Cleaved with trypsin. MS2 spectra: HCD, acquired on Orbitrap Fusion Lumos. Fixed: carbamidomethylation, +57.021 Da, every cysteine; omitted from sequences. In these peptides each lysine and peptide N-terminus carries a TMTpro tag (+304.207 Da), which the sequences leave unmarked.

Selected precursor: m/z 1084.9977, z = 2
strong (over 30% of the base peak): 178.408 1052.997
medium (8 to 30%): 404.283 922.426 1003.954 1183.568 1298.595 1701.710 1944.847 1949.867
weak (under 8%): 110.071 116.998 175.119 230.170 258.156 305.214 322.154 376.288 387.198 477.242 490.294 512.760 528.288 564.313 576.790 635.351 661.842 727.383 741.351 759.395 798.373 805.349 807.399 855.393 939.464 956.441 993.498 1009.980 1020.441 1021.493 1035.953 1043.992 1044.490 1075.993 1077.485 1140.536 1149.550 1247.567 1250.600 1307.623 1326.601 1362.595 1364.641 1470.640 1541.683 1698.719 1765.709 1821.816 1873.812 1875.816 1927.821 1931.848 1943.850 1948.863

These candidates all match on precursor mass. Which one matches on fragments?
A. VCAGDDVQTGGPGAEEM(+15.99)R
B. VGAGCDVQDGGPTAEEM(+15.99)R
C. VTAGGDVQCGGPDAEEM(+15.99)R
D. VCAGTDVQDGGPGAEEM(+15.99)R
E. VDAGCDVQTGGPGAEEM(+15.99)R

VCAGDDVQTGGPGAEEM(+15.99)R (A).

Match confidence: high, 99%
Fragment assignments: y1 = 175.119, y2 = 322.154, y7 = 805.349, y10 = 1020.441, y12 = 1247.567, y13 = 1362.595, y17 = 1765.709, b1 = 404.283, b2 = 564.313, b3 = 635.351, b5 = 807.399, b6 = 922.426, b7 = 1021.493, b8 = 1149.550, b9 = 1250.600, b10 = 1307.623, b11 = 1364.641, y2-CH4SO = 258.156, y3-CH4SO = 387.198, y7-CH4SO = 741.351, y8-CH4SO = 798.373, y9-CH4SO = 855.393, y10-CH4SO = 956.441, y12-CH4SO = 1183.568, y13-CH4SO = 1298.595, y15-CH4SO = 1470.640, y16-CH4SO = 1541.683, y17-CH4SO = 1701.710, a1 = 376.288, a7 = 993.498, precursor-CH4SO^2 = 1052.997, precursor-H2O^2 = 1075.993, tag ion = 305.214